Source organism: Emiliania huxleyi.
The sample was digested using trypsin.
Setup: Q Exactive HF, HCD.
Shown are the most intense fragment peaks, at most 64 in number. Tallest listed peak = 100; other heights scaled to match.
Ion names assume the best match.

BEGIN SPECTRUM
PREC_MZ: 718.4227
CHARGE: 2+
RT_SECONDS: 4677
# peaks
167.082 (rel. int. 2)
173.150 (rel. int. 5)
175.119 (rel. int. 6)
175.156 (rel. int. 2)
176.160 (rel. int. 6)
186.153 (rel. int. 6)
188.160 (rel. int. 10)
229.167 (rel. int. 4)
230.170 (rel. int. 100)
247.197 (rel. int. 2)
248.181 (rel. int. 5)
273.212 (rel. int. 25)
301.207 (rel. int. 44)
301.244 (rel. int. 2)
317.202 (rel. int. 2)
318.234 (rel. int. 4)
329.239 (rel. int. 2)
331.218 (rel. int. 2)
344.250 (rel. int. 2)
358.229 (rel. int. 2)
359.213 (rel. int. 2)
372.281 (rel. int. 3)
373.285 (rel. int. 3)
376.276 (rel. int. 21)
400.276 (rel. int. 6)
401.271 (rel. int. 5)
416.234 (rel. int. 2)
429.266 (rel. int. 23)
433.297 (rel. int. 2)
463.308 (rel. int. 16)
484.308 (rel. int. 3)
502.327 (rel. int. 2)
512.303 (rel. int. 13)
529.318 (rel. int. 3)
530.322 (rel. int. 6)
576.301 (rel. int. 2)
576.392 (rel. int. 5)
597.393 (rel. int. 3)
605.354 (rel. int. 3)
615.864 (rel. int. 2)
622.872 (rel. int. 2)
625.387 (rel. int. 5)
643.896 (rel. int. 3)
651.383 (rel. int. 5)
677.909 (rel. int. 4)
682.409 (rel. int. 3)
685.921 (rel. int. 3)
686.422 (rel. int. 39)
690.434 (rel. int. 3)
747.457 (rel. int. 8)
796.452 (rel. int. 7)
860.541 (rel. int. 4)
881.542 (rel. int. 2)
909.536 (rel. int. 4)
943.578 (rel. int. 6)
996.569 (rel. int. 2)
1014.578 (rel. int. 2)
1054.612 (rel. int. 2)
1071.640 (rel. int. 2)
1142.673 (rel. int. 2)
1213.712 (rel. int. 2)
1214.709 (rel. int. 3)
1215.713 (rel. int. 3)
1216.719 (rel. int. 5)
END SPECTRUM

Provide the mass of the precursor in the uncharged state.
Mass (neutral) 1434.831 Da, computed as (m/z − 1.00728) × 2.

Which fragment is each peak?
whole tag (230.17); b1 (301.21); precursor-64(2+) (686.42); a1 (273.21); b2 (429.27); y1 (376.28); y2 (463.31); b3-64 (512.30); y5 (747.46); b6-64 (796.45); y7-64 (943.58); b4-64 (625.39); a2 (401.27); y3 (576.39); b7-64 (909.54); y6 (860.54); b5-64 (682.41); y4 (690.43); b8-64 (996.57); y8-64 (1071.64); b3 (576.30)

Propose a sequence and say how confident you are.
(+229.16)-AQM(+15.99)LGNLSK(+229.16)
Probability: 99%

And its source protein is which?
ABC transporter domain-containing protein (EHUX00137_LOCUS14760, A0A7S3W9T2), residues 161 to 169; it is shared, with other genes numbering 1.

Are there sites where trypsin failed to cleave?
No missed cleavages.